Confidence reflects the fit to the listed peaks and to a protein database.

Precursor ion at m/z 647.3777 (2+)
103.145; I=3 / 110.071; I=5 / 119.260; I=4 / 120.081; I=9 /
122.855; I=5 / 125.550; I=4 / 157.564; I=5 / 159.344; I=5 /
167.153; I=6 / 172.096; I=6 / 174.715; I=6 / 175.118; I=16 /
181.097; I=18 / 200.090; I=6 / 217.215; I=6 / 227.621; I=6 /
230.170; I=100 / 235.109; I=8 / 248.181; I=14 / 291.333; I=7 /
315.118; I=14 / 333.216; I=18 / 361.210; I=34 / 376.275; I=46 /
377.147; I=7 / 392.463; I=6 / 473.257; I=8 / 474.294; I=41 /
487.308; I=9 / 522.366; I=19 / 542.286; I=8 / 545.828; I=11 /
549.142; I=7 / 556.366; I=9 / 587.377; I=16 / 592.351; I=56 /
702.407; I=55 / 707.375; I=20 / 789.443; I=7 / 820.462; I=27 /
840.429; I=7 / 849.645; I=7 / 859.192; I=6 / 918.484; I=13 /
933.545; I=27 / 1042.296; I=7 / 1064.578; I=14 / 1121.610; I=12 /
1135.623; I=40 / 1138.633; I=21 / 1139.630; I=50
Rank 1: (tmt)-MLLDSEK(tmt) (prob. 0.99)
Monoisotopic mass: 1292.7416 Da
Precursor mass error: -0.6 ppm
Explained intensity: 54%
Backbone bonds with an ion: 6 of 6
Identified fragments: 376.275 -> y1, 592.351 -> y3, 707.375 -> y4, 820.462 -> y5, 933.545 -> y6, 361.210 -> b1, 474.294 -> b2, 587.377 -> b3, 702.407 -> b4, 789.443 -> b5, 918.484 -> b6, 487.308 -> y2-18, 333.216 -> a1, 230.170 -> intact tag

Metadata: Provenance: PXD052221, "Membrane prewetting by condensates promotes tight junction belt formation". The sample material stems from Canis lupus familiaris. Conditions of this sample: strain: MDCK-II. Digestion was done with trypsin. Instrument = Orbitrap Fusion Lumos.